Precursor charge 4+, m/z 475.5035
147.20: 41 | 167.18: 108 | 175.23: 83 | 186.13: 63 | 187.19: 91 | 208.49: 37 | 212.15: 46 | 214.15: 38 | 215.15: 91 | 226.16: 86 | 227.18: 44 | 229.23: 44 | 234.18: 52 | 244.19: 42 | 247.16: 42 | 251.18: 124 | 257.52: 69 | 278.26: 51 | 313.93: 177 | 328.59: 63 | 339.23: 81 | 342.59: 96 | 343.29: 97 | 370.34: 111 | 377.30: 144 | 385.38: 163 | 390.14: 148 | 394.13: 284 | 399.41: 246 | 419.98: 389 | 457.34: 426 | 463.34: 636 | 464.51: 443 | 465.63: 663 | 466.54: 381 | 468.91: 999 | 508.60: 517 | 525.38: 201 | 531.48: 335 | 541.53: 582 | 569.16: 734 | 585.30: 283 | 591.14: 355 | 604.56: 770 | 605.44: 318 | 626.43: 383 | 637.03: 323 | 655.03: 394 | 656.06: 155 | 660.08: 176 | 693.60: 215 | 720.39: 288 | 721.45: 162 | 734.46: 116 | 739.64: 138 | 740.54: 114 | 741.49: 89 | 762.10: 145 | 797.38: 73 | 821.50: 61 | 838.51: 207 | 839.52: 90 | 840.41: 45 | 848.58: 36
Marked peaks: y1 = 147.20 | y2 = 278.26 | y3 = 377.30 | y7 = 838.51 | y7^2 = 419.98 | y10^3 = 394.13 | y15^3 = 569.16 | b6 = 720.39 | b7 = 848.58 | b9^2 = 531.48 | b11^2 = 637.03 | b12^2 = 693.60 | b13^2 = 762.10 | b13^3 = 508.60 | b14^3 = 541.53 | b15^3 = 585.30 | y7-17 = 821.50 | a1 = 167.18 | b6 iso1 = 721.45 | y7 iso1 = 839.52
Candidate sequences:
- [Carbamidomethyl]-HPELADKNVPNLHVMK: more likely than not
- H[Carbamidomethyl]PELADKNVPNLHVMK: less likely
- HPE[Carbamidomethyl]LADKNVPNLHVMK: less likely

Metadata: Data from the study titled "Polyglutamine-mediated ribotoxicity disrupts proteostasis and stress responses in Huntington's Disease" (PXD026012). Species listed for the study: Homo sapiens and Mus musculus. The sample: method: CID, ion trap MS/MS peak list (MaxQuant). Digestion protease: trypsin. The fragment scans are low resolution (about ±0.5 m/z).